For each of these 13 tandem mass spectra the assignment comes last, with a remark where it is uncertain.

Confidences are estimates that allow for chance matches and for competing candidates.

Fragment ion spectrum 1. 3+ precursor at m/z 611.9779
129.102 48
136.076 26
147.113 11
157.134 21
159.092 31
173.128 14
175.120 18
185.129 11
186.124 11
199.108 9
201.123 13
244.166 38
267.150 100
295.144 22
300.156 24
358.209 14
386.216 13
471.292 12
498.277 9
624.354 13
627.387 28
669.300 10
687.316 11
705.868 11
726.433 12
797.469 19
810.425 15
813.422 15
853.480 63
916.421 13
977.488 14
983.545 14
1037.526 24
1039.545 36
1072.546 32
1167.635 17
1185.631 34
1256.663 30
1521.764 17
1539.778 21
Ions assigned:
147.113  y1
244.166  y2
358.209  y3
471.292  y4
627.387  y6
853.480  y8
1039.545  y10
1167.635  y11
705.868  y13^2+
1539.778  y14
295.144  b2
129.102  y1-H2O
1521.764  y14-H2O
267.150  a2
186.124  internal-KG
159.092  imm. W
Putative IDs:
* FFEGWKGEPEGVLNPK	0.99

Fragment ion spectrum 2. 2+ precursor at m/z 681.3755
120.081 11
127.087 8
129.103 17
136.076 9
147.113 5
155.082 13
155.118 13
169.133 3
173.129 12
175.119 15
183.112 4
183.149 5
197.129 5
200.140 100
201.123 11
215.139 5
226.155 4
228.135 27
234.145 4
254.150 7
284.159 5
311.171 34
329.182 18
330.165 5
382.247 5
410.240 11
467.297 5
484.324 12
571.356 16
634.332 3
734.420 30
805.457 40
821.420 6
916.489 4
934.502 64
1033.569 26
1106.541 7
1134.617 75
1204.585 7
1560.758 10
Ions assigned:
175.119  y1
484.324  y4
571.356  y5
734.420  y6
805.457  y7
934.502  y8
1033.569  y9
1134.617  y10
228.135  b2
329.182  b3
467.297  y4-NH3
916.489  y8-H2O
311.171  b3-H2O
410.240  b4-H2O
200.140  a2
173.129  internal-TV-CO
183.112  internal-TV-H2O
197.129  internal-IT-H2O
201.123  internal-TV
215.139  internal-IT
330.165  internal-TVE
136.076  imm. Y
Putative IDs:
* [Carbamidomethyl]-GITVEAYSPLVR	0.65

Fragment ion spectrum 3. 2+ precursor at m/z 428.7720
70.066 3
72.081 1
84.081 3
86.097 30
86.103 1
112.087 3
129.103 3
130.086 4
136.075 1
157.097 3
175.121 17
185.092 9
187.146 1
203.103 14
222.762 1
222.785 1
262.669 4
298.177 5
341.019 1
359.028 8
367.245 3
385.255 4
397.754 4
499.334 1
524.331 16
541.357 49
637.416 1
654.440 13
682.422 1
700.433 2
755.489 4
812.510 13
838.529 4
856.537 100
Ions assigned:
175.121  y1
541.357  y4
654.440  y5
755.489  y6
203.103  b2
682.422  b6
524.331  y4-NH3
262.669  y4-NH3^2+
637.416  y5-NH3
185.092  b2-H2O
298.177  b3-H2O
856.537  p
367.245  internal-PLR
70.066  imm. P
86.097  imm. L/I
112.087  imm. R-NH3
Putative IDs:
* TTIPLRR	0.98

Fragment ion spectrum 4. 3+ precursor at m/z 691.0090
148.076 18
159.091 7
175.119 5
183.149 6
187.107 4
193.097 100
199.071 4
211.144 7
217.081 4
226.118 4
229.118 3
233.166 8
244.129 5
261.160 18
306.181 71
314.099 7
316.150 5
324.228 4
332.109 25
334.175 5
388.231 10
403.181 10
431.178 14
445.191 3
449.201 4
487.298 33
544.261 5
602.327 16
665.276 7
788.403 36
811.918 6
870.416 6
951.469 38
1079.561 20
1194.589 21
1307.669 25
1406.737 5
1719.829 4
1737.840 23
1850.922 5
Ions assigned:
175.119  y1
388.231  y4
487.298  y5
602.327  y6
788.403  y7
951.469  y8
1079.561  y9
1194.589  y10
1307.669  y11
1406.737  y12
811.918  y14^2+
1737.840  y15
1850.922  y16
334.175  b2
449.201  b3
665.276  b5
1719.829  y15-H2O
193.097  a1
306.181  a2
199.071  internal-DT-H2O
217.081  internal-DT
229.118  internal-ID
244.129  internal-DK
314.099  internal-DTD-H2O
316.150  internal-TDV
332.109  internal-DTD
431.178  internal-DTDV
445.191  internal-IDTD
159.091  imm. W
Putative IDs:
* [Carbamidomethyl]-YIDTDVLDKYWDVGGVR	0.85

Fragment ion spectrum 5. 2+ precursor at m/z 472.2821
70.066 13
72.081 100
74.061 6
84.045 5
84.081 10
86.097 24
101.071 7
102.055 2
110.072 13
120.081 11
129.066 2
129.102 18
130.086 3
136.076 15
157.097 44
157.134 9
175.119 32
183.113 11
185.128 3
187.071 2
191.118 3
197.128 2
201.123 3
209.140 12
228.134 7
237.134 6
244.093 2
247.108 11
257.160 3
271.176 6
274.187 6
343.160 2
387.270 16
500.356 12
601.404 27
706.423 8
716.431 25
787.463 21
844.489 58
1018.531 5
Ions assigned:
175.119  y1
274.187  y2
387.270  y3
500.356  y4
601.404  y5
716.431  y6
787.463  y7
844.489  y8
157.097  b2
228.134  b3
343.160  b4
257.160  y2-NH3
129.102  a2
101.071  internal-GA-CO
129.066  internal-GA
187.071  internal-AD
244.093  internal-GAD
72.081  imm. V
74.061  imm. T
86.097  imm. L/I
Putative IDs:
* VGADTIIVR	0.99

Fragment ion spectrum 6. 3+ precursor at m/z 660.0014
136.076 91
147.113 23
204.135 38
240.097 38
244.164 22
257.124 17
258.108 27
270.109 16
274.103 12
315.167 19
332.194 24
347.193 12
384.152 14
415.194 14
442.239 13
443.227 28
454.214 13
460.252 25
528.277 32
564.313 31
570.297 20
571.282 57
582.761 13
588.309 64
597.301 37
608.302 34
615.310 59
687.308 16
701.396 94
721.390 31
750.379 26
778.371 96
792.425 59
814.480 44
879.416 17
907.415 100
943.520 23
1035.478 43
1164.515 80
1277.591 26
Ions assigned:
147.113  y1
204.135  y2
332.194  y3
460.252  y4
588.309  y5
701.396  y6
814.480  y7
943.520  y8
415.194  b3
528.277  b4
615.310  b5
778.371  b6
907.415  b7
454.214  b7^2+
1035.478  b8
1164.515  b9
582.761  b9^2+
1277.591  b10
315.167  y3-NH3
442.239  y4-H2O
443.227  y4-NH3
571.282  y5-NH3
597.301  b5-H2O
879.416  b14-NH3^2+
750.379  a6
240.097  internal-EQ-H2O
257.124  internal-QQ
258.108  internal-EQ
136.076  imm. Y
Putative IDs:
* REEISYEQELIQQQGK	0.99

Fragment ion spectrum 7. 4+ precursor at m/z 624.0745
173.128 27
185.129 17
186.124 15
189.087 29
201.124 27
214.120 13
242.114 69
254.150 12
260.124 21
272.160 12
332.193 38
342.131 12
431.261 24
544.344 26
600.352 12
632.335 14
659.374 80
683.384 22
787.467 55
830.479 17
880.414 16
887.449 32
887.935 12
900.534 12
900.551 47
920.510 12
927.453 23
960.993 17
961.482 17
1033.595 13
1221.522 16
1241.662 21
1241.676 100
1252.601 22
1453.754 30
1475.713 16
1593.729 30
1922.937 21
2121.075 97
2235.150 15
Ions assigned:
332.193  y3
431.261  y4
544.344  y5
659.374  y6
787.467  y7
900.551  y8
1241.676  y11
1475.713  y13
887.449  y16^2+
960.993  y17^2+
2121.075  y19
189.087  b2
260.124  b3
1252.601  b12
1593.729  b15
242.114  b3-H2O
173.128  internal-IS-CO
185.129  internal-AI
201.124  internal-IS
254.150  internal-AIS-H2O
272.160  internal-AIS
342.131  internal-PED
Putative IDs:
* STAISLFGQLPDPEDIKDIVGQK with a sodium ion in place of a proton (+21.982 Da); the site is not settled	0.90

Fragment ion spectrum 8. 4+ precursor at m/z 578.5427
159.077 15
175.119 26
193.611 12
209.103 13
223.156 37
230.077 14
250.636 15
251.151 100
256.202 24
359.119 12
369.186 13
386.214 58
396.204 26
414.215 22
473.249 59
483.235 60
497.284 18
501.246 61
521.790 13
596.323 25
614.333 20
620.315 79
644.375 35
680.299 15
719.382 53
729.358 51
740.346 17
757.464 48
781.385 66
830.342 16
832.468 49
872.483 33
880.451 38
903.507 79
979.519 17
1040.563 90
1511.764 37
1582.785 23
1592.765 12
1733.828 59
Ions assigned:
175.119  y1
386.214  y3
193.611  y3^2+
473.249  y4
620.315  y5
719.382  y6
832.468  y7
903.507  y8
1040.563  y9
1511.764  y13
1582.785  y14
251.151  b2
414.215  b3
501.246  b4
614.333  b5
729.358  b6
740.346  b13^2+
1592.765  b14
369.186  y3-NH3
396.204  b3-H2O
483.235  b4-H2O
596.323  b5-H2O
223.156  a2
209.103  internal-HA
230.077  internal-ND
359.119  internal-NDE
Putative IDs:
* HLYSLN[Deamidated]ANDEIHALVFSPNR	0.95

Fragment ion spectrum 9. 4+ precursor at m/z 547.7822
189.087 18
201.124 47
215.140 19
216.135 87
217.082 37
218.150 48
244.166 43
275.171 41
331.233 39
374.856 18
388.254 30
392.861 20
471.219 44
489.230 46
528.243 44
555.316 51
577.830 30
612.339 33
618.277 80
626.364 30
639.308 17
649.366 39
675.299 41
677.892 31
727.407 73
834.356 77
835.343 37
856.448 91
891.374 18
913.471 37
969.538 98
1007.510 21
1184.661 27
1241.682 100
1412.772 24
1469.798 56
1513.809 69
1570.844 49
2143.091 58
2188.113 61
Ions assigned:
218.150  y2
331.233  y3
555.316  y5
626.364  y6
727.407  y7
856.448  y8
969.538  y9
577.830  y10^2+
1241.682  y11
677.892  y12^2+
1469.798  y13
1570.844  y14
489.230  b5
618.277  b6
834.356  b8
201.124  y2-NH3
612.339  y11-H2O^2+
471.219  b5-H2O
2188.113  p
189.087  internal-ST
217.082  internal-TD
Putative IDs:
* KGDSTETDLSK[Carbamidomethyl]IETASHIAK	0.45
* [Carbamidomethyl]-KGDSTETDLSKIETASHIAK	0.20
The site of the modification is ambiguous.

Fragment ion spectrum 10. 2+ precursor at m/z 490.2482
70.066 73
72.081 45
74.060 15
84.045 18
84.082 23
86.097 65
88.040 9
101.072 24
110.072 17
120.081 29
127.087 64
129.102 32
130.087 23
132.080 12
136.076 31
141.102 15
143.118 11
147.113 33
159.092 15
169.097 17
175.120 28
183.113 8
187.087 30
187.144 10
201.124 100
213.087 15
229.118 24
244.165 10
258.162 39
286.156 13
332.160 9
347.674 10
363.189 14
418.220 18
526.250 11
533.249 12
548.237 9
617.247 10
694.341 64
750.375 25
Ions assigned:
147.113  y1
201.124  b2
332.160  b3
548.237  b5
129.102  y1-H2O
130.087  y1-NH3
183.113  b2-H2O
72.081  imm. V
84.045  imm. E-H2O
84.082  imm. K-NH3
86.097  imm. L/I
159.092  imm. W
Putative IDs:
* SIMESWVK	0.25
* DLAEQFQK isolated at M+1	0.15
Another sequence also explains some of the peaks.

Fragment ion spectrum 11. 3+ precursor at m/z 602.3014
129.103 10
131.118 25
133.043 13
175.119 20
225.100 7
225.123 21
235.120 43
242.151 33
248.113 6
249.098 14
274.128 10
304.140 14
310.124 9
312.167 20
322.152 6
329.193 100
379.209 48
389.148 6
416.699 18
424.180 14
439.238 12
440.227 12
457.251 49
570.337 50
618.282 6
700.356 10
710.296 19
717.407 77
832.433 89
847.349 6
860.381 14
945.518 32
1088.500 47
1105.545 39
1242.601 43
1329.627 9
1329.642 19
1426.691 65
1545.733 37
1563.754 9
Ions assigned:
175.119  y1
329.193  y3
457.251  y4
570.337  y5
717.407  y6
832.433  y7
945.518  y8
1105.545  y9
1242.601  y10
1329.642  y11
1426.691  y12
1563.754  y13
242.151  b2
379.209  b3
700.356  b6
860.381  b7
1088.500  b9
618.282  b10^2+
312.167  y3-NH3
440.227  y4-NH3
1545.733  y13-H2O
225.123  b2-NH3
225.100  internal-SH
235.120  internal-HP
304.140  internal-HPS-H2O
322.152  internal-HPS
389.148  internal-C[Carbamidomethyl]LD
710.296  internal-PSHC[Carbamidomethyl]LD
133.043  imm. C(cam)
Putative IDs:
* IQHPSHC[Carbamidomethyl]LDFLQPGR	0.99

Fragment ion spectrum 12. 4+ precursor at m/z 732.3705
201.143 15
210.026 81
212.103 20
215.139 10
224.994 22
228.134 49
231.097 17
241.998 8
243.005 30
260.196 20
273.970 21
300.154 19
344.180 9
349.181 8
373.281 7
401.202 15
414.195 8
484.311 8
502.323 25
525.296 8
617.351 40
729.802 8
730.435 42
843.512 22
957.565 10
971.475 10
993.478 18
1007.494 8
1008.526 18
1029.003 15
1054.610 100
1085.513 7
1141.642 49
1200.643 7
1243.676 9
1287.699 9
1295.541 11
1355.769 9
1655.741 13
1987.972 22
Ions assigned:
260.196  y2
373.281  y3
502.323  y4
617.351  y5
730.435  y6
843.512  y7
957.565  y8
1054.610  y9
1141.642  y10
1355.769  y12
993.478  y17^2+
1029.003  y18^2+
228.134  b2
414.195  b4
1295.541  b12
484.311  y4-H2O
1655.741  b15-NH3
212.103  internal-PN
215.139  internal-IT
231.097  internal-TE
300.154  internal-IGE
344.180  internal-EIT
401.202  internal-GEIT
Putative IDs:
* NIGEITELAGC[Carbamidomethyl]DYLTISPNLLDELLK with a sodium ion in place of a proton (+21.982 Da); the site is not settled	0.90

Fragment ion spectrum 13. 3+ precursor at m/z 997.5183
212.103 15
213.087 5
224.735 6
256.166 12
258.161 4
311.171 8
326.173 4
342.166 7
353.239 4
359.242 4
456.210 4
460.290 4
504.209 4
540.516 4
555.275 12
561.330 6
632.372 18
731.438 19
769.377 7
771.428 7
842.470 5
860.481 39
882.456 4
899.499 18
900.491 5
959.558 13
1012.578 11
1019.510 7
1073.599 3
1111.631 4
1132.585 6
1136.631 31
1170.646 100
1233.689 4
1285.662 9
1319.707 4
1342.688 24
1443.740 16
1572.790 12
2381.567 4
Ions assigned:
359.242  y3
460.290  y4
561.330  y5
632.372  y6
731.438  y7
860.481  y8
959.558  y9
1073.599  y10
1170.646  y11
1285.662  y12
1342.688  y13
1443.740  y14
1572.790  y15
256.166  b3
1019.510  b10
1132.585  b11
842.470  y8-H2O
212.103  internal-PN
213.087  internal-DP
311.171  internal-PNV
Putative IDs:
* ALAFGPYADLLWVETGDPNVEVATTLAR isolated at M+1	0.99

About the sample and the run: Organism(s): Verticillium dahliae JR2. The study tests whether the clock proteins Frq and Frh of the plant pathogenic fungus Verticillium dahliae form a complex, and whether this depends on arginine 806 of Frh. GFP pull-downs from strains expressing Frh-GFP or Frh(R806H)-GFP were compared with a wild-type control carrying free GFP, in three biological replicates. The proteins underwent trypsin digestion. Instrument: Q Exactive HF. The peak lists were processed by MaxQuant, which moves fragments of known charge to their 1+ m/z.